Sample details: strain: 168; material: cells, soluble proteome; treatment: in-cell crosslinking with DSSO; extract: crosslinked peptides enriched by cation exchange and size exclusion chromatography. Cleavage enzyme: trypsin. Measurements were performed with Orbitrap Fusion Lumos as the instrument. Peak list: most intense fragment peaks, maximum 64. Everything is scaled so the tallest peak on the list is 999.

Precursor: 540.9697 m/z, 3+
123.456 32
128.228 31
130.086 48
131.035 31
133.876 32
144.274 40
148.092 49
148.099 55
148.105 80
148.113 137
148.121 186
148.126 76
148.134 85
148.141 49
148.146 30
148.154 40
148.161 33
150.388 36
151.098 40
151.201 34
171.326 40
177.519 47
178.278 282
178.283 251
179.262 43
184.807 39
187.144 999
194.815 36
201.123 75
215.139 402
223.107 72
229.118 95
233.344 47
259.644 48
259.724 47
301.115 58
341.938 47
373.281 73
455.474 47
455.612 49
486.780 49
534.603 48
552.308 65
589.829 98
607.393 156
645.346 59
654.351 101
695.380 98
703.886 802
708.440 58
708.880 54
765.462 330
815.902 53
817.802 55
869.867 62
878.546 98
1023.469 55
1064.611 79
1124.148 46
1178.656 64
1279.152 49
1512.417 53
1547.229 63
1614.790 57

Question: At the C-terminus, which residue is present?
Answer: Lysine, K.

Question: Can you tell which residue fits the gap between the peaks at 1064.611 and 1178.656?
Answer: A residue mass of 114.043, that of asparagine (N), matches the observed gap of 114.045.

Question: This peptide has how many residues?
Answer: Residue count: 15.

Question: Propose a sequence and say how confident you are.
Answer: TIVENGEIGTPHLLK
Confidence in the match: 0.99

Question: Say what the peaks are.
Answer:
130.086 y1-NH3
187.144 y3^2
201.123 internal VE-CO
215.139 b2
229.118 internal VE
301.115 internal ENG
373.281 y3
589.829 y11^2
607.393 y5
645.346 y12-H2O^2
654.351 y12^2
703.886 y13^2
708.440 y6
765.462 y7
878.546 y8
1064.611 y10
1178.656 y11

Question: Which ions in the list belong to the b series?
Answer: b2.